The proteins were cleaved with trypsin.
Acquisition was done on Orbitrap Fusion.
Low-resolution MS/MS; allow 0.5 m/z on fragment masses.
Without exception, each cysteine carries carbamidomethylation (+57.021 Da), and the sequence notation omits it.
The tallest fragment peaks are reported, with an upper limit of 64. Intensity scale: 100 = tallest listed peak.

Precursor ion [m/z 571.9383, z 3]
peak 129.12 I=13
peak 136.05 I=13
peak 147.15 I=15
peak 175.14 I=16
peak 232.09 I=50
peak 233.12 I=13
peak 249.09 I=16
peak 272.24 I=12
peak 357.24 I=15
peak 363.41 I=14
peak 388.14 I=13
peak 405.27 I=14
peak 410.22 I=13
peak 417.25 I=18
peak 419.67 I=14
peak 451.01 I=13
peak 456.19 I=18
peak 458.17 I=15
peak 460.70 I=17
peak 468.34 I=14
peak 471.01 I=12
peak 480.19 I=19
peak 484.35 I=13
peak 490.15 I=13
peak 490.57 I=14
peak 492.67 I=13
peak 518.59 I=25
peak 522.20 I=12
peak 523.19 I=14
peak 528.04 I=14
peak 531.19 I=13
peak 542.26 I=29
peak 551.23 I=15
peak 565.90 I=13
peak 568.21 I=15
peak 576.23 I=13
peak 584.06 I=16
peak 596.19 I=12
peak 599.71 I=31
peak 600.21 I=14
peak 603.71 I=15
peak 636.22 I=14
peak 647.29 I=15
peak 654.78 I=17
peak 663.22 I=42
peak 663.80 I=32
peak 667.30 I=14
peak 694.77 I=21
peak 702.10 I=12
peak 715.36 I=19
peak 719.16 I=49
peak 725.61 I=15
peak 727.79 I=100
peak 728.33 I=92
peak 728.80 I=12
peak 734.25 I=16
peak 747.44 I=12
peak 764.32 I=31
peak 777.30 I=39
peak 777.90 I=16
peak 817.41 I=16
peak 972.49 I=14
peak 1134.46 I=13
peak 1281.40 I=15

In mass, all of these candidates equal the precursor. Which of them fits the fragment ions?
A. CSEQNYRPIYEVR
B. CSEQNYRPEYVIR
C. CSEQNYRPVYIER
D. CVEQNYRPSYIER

Option D.

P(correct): 0.99
Fragment matches: 136.05 = Imm-Y | 175.14 = y1 | 232.09 = a2 | 417.25 = y3 | 460.70 = y7^2+ | 542.26 = y8^2+ | 568.21 = b9^2+ | 599.71 = y9^2+ | 663.22 = y10^2+ | 667.30 = y5 | 727.79 = y11^2+ | 764.32 = y6 | 777.30 = y12^2+ | 1134.46 = b9